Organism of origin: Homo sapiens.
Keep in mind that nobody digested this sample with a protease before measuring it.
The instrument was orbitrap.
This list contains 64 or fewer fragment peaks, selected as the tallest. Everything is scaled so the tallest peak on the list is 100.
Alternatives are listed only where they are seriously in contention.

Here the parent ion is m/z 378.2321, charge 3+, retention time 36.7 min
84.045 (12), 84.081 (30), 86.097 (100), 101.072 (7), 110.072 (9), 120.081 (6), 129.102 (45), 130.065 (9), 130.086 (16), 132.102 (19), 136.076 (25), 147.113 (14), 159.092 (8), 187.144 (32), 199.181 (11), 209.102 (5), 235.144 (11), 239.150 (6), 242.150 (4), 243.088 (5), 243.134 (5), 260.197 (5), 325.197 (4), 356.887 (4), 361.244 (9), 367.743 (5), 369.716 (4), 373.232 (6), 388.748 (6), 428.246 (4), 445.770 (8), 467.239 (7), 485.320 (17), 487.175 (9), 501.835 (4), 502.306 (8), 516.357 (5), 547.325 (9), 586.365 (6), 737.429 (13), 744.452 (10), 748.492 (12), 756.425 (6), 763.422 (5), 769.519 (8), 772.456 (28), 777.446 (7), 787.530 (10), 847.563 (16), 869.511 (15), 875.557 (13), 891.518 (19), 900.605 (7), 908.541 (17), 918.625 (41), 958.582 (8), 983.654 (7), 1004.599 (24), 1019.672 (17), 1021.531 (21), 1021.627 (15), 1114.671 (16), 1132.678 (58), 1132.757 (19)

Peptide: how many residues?
The peptide has 9 residues.

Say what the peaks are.
- y_1 +K, 147.11
- y_2 +L, 260.20
- y_3 +T, 361.24
- y_4 +W, 547.33
- b_4, 485.32
- b_5 +T, 586.37
- y_1-H2O, 129.10
- y_1-NH3, 130.09
- b_2-NH3, 239.15
- b_2-NH3++, 120.08
- b_7-H2O++, 428.25
- precursor, 1132.68
- K-NH3 immonium, 84.08
- L/I immonium, 86.10
- W immonium, 159.09

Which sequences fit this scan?
VRTKTWTLK
P(correct): 99%
Other contenders: -

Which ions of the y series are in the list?
y1, y2, y3 and y4.